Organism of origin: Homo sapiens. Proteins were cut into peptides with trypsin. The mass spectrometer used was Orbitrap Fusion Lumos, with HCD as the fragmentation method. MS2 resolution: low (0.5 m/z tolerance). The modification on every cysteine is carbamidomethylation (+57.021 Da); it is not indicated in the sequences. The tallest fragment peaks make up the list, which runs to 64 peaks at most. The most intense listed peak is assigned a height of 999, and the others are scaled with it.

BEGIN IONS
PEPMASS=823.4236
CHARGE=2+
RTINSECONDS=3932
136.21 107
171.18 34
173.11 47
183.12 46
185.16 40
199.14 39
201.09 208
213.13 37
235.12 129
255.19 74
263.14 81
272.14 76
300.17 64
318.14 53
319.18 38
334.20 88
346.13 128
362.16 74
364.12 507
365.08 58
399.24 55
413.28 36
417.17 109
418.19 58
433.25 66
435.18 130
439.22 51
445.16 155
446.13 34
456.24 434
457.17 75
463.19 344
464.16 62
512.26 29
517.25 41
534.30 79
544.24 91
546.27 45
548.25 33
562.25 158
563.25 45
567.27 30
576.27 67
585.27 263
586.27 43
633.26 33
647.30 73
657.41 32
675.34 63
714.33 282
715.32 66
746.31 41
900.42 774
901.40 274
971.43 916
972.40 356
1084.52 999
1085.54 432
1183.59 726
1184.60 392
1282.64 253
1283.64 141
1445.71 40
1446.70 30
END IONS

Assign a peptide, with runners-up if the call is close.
{"EAYVVLAWEEPSPR": "90%"}

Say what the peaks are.
272.14 = y2, 456.24 = y4, 585.27 = y5, 714.33 = y6, 900.42 = y7, 971.43 = y8, 1084.52 = y9, 1183.59 = y10, 1282.64 = y11, 1445.71 = y12, 201.09 = b2, 364.12 = b3, 463.19 = b4, 562.25 = b5, 675.34 = b6, 746.31 = b7, 255.19 = y2-NH3, 439.22 = y4-NH3, 567.27 = y5-H2O, 183.12 = b2-H2O, 346.13 = b3-H2O, 445.16 = b4-H2O, 544.24 = b5-H2O, 657.41 = b6-H2O, 173.11 = a2, 435.18 = a4, 534.30 = a5, 647.30 = a6, 136.21 = Imm-Y, 365.08 = b3+i, 457.17 = y4+i, 464.16 = b4+i, 563.25 = b5+i, 586.27 = y5+i, 715.32 = y6+i, 901.40 = y7+i, 972.40 = y8+i, 1085.54 = y9+i, 1184.60 = y10+i, 1283.64 = y11+i, 1446.70 = y12+i

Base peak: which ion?
m/z 1084.52, ion y9, the last 9 residues (LAWEEPSPR), charge 1+.